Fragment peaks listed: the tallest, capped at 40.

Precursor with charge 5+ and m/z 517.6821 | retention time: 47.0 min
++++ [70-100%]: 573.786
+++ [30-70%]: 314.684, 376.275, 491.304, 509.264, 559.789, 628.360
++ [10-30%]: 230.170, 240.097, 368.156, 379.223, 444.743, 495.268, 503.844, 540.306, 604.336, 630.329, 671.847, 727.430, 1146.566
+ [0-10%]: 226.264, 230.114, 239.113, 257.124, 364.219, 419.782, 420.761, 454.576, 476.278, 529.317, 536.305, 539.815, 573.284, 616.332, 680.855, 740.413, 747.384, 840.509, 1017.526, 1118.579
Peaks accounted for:
* 230.11 = int(TQ)
* 230.17 = whole tag
* 257.12 = int(QQ)
* 314.68 = y3^2+
* 364.22 = y4^2+
* 376.28 = y1
* 379.22 = b4^2+
* 420.76 = y5^2+
* 444.74 = b5^2+
* 476.28 = y6-NH3^2+
* 491.30 = y2
* 509.26 = b6^2+
* 539.82 = y7-H2O^2+
* 540.31 = y7-NH3^2+
* 573.79 = b7^2+
* 604.34 = y8-NH3^2+
* 628.36 = y3
* 630.33 = b8^2+
* 671.85 = b9-H2O^2+
* 680.86 = b9^2+
* 727.43 = y4
* 740.41 = b4-NH3
* 840.51 = y5
* 1017.53 = b6
* 1146.57 = b7
First choice: [TMT6plex]-LREEMEEITQQQLVHDK[TMT6plex] 99%
Mods: a TMT 6/10/11-plex tag on the N-terminus and a TMT 6/10/11-plex tag on K17
Formula: C105[13C]8H188N28[15N]2O36S
Monoisotopic mass: 2583.3732 Da
Explained intensity: 74%
Backbone bonds with an ion: 11 of 16
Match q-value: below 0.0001
Source protein: Serine/threonine-protein kinase mTOR (MTOR, P42345)
Location: 282-298
Protein's organism: Homo sapiens

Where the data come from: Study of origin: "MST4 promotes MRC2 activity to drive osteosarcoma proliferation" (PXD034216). Organism of origin: Homo sapiens. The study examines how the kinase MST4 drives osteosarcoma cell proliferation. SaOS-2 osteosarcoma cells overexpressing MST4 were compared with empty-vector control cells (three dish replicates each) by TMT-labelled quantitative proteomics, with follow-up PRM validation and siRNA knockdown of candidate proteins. The digest was prepared with trypsin. These are HCD spectra acquired on Orbitrap Fusion.